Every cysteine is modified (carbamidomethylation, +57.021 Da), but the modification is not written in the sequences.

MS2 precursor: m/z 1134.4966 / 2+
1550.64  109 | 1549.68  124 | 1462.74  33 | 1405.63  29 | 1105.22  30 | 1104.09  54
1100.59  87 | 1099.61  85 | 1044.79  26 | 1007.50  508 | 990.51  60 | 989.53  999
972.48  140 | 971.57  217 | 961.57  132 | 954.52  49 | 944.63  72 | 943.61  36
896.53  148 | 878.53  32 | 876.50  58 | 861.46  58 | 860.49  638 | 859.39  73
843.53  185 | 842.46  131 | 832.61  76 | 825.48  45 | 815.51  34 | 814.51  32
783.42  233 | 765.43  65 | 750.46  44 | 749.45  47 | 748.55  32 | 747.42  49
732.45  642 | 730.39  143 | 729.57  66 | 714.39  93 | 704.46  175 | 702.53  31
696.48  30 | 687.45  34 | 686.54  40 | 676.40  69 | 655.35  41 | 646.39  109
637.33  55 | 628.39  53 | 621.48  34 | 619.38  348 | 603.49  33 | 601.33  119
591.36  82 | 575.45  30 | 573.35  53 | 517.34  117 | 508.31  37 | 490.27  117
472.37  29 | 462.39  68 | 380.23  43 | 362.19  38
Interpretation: HYSSSRSGGGGGGGGCGGGGGVSSLR selected as M+1 (20%) / HYSSSR(+0.98)SGGGGGGGGCGGGGGVSSLR (10%)
Precursor neutral mass: 2266.979 Da (M+1 peak)
Marked peaks (first sequence):
* 462.39 = y(4)
* 601.33 = y(6)-NH3
* 646.39 = y(16)++
* 714.39 = y(8)-H2O
* 732.45 = y(8)
* 989.53 = y(11)-NH3
* 990.51 = y(11)-NH3 iso1
* 1405.63 = y(18)
* 1462.74 = y(19)
* 1549.68 = y(20)
* 1550.64 = y(20) iso1

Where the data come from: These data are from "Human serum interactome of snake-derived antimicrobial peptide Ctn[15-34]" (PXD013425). The sample was taken from Homo sapiens. The digesting enzyme was trypsin. Spectra were recorded on LTQ Orbitrap Velos using CID fragmentation. Fragment tolerance: 0.5 m/z.